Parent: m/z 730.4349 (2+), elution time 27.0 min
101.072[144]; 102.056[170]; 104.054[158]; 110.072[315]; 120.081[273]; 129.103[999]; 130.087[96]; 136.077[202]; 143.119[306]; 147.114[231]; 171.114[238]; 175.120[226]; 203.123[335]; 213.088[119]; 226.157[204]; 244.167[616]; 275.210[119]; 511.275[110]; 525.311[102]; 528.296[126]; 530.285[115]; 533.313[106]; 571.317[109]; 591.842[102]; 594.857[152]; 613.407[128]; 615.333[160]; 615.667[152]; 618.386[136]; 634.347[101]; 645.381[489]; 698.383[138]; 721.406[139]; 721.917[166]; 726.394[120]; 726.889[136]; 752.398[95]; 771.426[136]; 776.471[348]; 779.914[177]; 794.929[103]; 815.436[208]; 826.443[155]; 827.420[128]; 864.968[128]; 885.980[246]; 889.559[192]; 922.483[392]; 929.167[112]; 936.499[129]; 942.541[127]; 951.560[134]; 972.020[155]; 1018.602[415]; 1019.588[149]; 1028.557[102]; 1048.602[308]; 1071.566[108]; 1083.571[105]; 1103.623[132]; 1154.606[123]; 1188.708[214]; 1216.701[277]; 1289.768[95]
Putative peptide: GLTGLEIYKQLPK, 99%
Mods: none | Formula: C68H114N16O19 | Theoretical neutral mass: 1458.8446 Da | Intensity explained: 47% | Bonds covered: 9 of 12 | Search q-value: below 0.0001 | Taxon: Acididesulfobacillus acetoxydans | Precursor neutral mass: 1458.855 Da | Order not shown by the fragments: G1-L2, G4-L5, K9-Q10
Annotated peaks: y1 = 147.114, y2 = 244.167, y5 = 613.407, y6 = 776.471, y7 = 889.559, y8 = 1018.602, y10 = 1188.708, y10++ = 594.857, y11++ = 645.381, b2 = 171.114, b6 = 571.317, b10 = 1103.623, b11 = 1216.701, y1-H2O = 129.103, y1-NH3 = 130.087, y2-H2O = 226.157, a2 = 143.119, precursor-NH3++ = 721.917, int. IYKQ = 533.313, immonium Q = 101.072, immonium E = 102.056, immonium Y = 136.077

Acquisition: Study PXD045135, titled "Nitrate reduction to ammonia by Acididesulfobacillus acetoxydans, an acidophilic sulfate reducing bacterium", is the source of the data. Organism: Acididesulfobacillus acetoxydans. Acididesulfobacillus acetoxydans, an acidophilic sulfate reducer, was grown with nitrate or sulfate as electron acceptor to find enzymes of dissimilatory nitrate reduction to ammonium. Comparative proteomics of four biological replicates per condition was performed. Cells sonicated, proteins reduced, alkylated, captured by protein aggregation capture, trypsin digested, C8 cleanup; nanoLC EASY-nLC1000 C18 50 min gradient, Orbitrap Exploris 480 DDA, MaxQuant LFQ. The sample: strain: DSM 29876; material: cells; medium: anoxic basal medium with glycerol and yeast extract; time: mid-exponential phase; treatment: sulfate as electron acceptor (20 mM sulfate). Protein digestion was performed with trypsin. Spectra were acquired by HCD fragmentation; the instrument was Orbitrap Exploris 480.